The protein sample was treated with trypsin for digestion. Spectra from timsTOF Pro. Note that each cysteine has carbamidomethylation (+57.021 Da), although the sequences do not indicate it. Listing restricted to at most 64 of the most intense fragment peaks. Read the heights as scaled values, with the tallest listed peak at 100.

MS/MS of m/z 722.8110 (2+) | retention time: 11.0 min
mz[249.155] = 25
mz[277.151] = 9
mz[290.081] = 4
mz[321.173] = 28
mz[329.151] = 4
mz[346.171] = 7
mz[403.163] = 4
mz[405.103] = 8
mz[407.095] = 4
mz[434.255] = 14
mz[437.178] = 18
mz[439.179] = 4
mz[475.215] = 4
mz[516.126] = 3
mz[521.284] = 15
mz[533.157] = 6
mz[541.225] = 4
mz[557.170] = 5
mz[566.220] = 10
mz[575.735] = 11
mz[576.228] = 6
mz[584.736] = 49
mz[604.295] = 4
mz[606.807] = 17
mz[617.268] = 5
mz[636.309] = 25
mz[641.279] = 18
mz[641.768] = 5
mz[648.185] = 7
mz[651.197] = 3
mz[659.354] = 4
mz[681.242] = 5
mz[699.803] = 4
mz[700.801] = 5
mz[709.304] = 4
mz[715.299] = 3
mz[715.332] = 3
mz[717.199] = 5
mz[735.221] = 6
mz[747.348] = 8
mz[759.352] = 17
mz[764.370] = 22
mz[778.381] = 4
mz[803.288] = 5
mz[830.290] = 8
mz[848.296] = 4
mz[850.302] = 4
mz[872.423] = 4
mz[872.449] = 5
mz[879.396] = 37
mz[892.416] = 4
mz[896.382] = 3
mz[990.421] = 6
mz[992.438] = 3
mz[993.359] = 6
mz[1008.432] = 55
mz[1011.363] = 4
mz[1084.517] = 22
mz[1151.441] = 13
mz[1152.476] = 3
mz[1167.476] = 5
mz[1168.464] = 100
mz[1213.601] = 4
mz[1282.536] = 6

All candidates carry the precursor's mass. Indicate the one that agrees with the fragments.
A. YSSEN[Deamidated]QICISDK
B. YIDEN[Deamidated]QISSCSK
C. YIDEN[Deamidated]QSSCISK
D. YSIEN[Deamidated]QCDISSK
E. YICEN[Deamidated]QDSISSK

Answer: E, YICEN[Deamidated]QDSISSK.

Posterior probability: 0.99
Peaks accounted for: 1168.464: y10; 1008.432: y9; 584.736: y10²⁺; 879.396: y8; 321.173: y3; 636.309: y6; 249.155: a2; 764.370: y7; 437.178: b3; 641.279: y11²⁺; 521.284: y5; 434.255: y4; 1151.441: y10-NH3; 575.735: y10-H2O²⁺; 566.220: b4; 277.151: b2; 405.103: int CEN[Deamidated]; 747.348: y7-NH3; 576.228: y10-NH3²⁺; 533.157: int CEN[Deamidated]Q; 993.359: b8-H2O; 990.421: y9-H2O; 681.242: b5; 1011.363: b8